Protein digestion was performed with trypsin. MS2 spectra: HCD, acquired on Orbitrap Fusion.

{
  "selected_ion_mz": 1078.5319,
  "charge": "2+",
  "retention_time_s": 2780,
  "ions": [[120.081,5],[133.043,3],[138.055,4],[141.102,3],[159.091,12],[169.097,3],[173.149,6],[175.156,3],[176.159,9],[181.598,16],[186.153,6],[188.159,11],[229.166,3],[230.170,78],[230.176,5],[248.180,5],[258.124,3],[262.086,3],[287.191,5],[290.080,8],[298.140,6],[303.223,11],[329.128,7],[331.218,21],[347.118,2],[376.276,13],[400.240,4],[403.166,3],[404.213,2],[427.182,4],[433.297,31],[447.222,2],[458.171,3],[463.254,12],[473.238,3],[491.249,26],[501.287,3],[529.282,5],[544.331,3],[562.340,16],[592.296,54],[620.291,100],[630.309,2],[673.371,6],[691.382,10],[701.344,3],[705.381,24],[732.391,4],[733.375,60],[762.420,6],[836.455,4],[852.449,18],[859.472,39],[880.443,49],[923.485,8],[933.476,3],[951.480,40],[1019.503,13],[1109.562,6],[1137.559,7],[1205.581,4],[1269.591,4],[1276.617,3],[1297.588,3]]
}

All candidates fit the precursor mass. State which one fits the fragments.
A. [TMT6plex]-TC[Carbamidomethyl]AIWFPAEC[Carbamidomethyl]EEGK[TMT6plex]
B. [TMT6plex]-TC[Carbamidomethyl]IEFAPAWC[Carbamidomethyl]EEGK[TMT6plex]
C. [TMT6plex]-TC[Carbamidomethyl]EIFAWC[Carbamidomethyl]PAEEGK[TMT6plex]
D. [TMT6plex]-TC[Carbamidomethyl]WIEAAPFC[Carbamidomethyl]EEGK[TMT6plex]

C, namely [TMT6plex]-TC[Carbamidomethyl]EIFAWC[Carbamidomethyl]PAEEGK[TMT6plex]. The b and y ions that match come to 6 for A, 11 for B, 17 for C and 6 for D.

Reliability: 0.99
Annotation: immonium F = 120.081, immonium C(cam) = 133.043, int. PA-28 = 141.102, immonium W = 159.091, int. PA = 169.097, cleaved tag = 230.170, int. AW = 258.124, int. C[Carbamidomethyl]E-28 = 262.086, int. C[Carbamidomethyl]E = 290.080, int. PAE = 298.140, a1 = 303.223, int. C[Carbamidomethyl]PA = 329.128, b1 = 331.218, int. WC[Carbamidomethyl] = 347.118, y1 = 376.276, int. C[Carbamidomethyl]EI = 403.166, int. PAEE = 427.182, y2 = 433.297, int. C[Carbamidomethyl]PAE = 458.171, a2 = 463.254, b2-18 = 473.238, b2 = 491.249, y3-18 = 544.331, y3 = 562.340, a3 = 592.296, b3 = 620.291, y4-18 = 673.371, y4 = 691.382, a4 = 705.381, b4 = 733.375, y5 = 762.420, a5 = 852.449, y6 = 859.472, b5 = 880.443, a6 = 923.485, b6-18 = 933.476, b6 = 951.480, y7 = 1019.503, a7 = 1109.562, b7 = 1137.559, y8 = 1205.581, a8 = 1269.591, y9 = 1276.617, b8 = 1297.588